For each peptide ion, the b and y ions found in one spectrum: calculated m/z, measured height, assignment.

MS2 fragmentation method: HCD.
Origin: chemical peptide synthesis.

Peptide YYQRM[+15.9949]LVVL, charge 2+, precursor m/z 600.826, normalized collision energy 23
1069.5499/15 "b(8)+"
970.4815/100 "b(7)+"
874.5179/9 "y(7)+"
871.4131/20 "b(6)+"
758.3290/2 "b(5)+"
746.4593/3 "y(6)+"
611.2936/2 "b(4)+"
535.2786/36 "b(8)++"
485.7444/73 "b(7)++"
455.1925/1 "b(3)+"
436.2102/27 "b(6)++"
379.6682/2 "b(5)++"
330.2387/3 "y(3)+"
327.1339/4 "b(2)+"
231.1703/48 "y(2)+"
132.1019/6 "y(1)+"

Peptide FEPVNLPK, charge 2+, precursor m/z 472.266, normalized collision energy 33
796.4564/3 "y(7)+"
667.4138/100 "y(6)+"
570.3610/18 "y(5)+"
471.2926/22 "y(4)+"
357.2496/8 "y(3)+"
334.2105/57 "y(6)++"
277.1183/26 "b(2)+"
244.1656/36 "y(2)+"
147.1128/9 "y(1)+"

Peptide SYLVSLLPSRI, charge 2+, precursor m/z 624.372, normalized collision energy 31
997.6404/10 "y(9)+"
884.5564/33 "y(8)+"
785.4880/100 "y(7)+"
698.4559/22 "y(6)+"
663.3712/2 "b(6)+"
585.3719/34 "y(5)+"
550.2871/2 "b(5)+"
472.2878/62 "y(4)+"
463.2551/6 "b(4)+"
375.2350/1 "y(3)+"
364.1867/15 "b(3)+"
251.1026/16 "b(2)+"

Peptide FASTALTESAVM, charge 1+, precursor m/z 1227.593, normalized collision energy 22
1078.5415/100 "b(11)+"
979.4731/66 "b(10)+"
908.4360/20 "b(9)+"
821.4039/37 "b(8)+"
692.3614/16 "b(7)+"
637.2861/10 "y(6)+"
591.3137/16 "b(6)+"
478.2296/7 "b(5)+"

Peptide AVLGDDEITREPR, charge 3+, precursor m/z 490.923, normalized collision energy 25
700.3624/1 "y(12)++"
650.8282/100 "y(11)++"
594.2862/41 "y(10)++"
565.7755/4 "y(9)++"
508.2620/4 "y(8)++"
450.7485/2 "y(7)++"
284.1969/1 "b(3)+"
272.1717/8 "y(2)+"
171.1128/13 "b(2)+"

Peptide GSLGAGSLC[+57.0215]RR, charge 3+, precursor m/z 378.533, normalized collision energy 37
748.3882/1 "y(6)+"
495.2691/13 "y(9)++"
491.2507/3 "y(3)+"
438.7271/100 "y(8)++"
410.2163/23 "y(7)++"
386.2034/2 "b(5)+"
374.6978/16 "y(6)++"
346.1870/5 "y(5)++"
331.2201/2 "y(2)+"
302.6710/3 "y(4)++"
258.1448/2 "b(3)+"
246.1290/3 "y(3)++"
175.1190/51 "y(1)+"
145.0608/14 "b(2)+"

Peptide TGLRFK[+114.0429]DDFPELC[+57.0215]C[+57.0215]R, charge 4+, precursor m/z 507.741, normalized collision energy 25
1194.5902/7 "b(9)+"
1047.5217/4 "b(8)+"
932.4948/2 "b(7)+"
834.3597/11 "y(6)+"
817.4679/2 "b(6)+"
767.3884/5 "b(12)++"
737.3069/22 "y(5)+"
710.8464/56 "b(11)++"
646.3251/13 "b(10)++"
642.9698/5 "y(14)+++"
623.9626/3 "y(13)+++"
608.2643/73 "y(4)+"
597.7988/68 "b(9)++"
524.2645/9 "b(8)++"
511.9281/1 "b(12)+++"
495.1802/100 "y(3)+"
491.2177/2 "y(7)++"
474.2334/6 "b(11)+++"
466.7511/1 "b(7)++"
431.2192/7 "b(10)+++"
428.2616/4 "b(4)+"
417.6835/27 "y(6)++"
409.2376/2 "b(6)++"
398.8683/3 "b(9)+++"
335.1496/15 "y(2)+"
304.6358/13 "y(4)++"
272.1605/2 "b(3)+"
248.0938/9 "y(3)++"
175.1190/4 "y(1)+"
159.0764/5 "b(2)+"

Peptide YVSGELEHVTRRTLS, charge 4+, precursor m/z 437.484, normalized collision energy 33
742.8944/60 "y(13)++"
699.3784/91 "y(12)++"
670.8677/50 "y(11)++"
606.3464/100 "y(10)++"
549.8044/54 "y(9)++"
495.5987/12 "y(13)+++"
485.2831/51 "y(8)++"
476.2827/5 "y(4)+"
466.5880/10 "y(12)+++"
416.7536/9 "y(7)++"
404.5667/5 "y(10)+++"
367.2194/3 "y(6)++"
323.8578/4 "y(8)+++"
263.1390/10 "b(2)+"
110.0706/7 "imm(H)"
106.0499/4 "y(1)+"

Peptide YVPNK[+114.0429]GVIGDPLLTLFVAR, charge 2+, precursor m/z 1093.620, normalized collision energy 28
1470.8679/9 "y(14)+"
1413.8464/2 "y(13)+"
1314.7780/12 "y(12)+"
1201.6940/16 "y(11)+"
1144.6725/3 "y(10)+"
1029.6455/13 "y(9)+"
1012.0886/2 "y(18)++"
985.5466/3 "b(8)+"
962.5544/100 "y(17)++"
914.0280/1 "y(16)++"
872.4625/2 "b(7)+"
857.0065/3 "y(15)++"
716.3726/2 "b(5)+"
706.4246/3 "y(6)+"
492.2929/1 "y(4)+"
246.1561/1 "y(2)+"
175.1190/1 "y(1)+"

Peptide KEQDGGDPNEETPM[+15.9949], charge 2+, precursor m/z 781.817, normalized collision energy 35
1300.5288/8 "b(12)+"
1199.4811/3 "b(11)+"
1070.4385/2 "b(10)+"
941.3959/2 "b(9)+"
730.3002/16 "b(7)+"
501.2303/4 "b(4)+"
386.2034/2 "b(3)+"
364.1537/9 "y(3)+"
263.1060/100 "y(2)+"
166.0532/11 "y(1)+"

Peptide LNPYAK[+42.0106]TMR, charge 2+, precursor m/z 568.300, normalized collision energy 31
1022.5088/2 "y(8)+"
908.4658/86 "y(7)+"
811.4131/31 "y(6)+"
648.3497/44 "y(5)+"
577.3126/12 "y(4)+"
559.2875/1 "b(5)+"
511.7580/2 "y(8)++"
454.7366/100 "y(7)++"
407.2071/7 "y(3)+"
406.2102/3 "y(6)++"
306.1594/2 "y(2)+"
228.1343/19 "b(2)+"
175.1190/3 "y(1)+"

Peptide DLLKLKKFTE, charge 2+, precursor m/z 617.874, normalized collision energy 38
1006.6295/7 "y(8)+"
986.6397/4 "b(8)+"
893.5455/29 "y(7)+"
839.5713/3 "b(7)+"
765.4505/30 "y(6)+"
711.4763/4 "b(6)+"
652.3665/35 "y(5)+"
583.3813/21 "b(5)+"
560.3604/5 "y(9)++"
544.3474/7 "b(9)++"
524.2715/41 "y(4)+"
503.8184/15 "y(8)++"
493.8235/7 "b(8)++"
470.2973/6 "b(4)+"
447.2764/16 "y(7)++"
420.2893/2 "b(7)++"
396.1765/6 "y(3)+"
342.2024/15 "b(3)+"
249.1081/50 "y(2)+"
229.1183/100 "b(2)+"
148.0604/33 "y(1)+"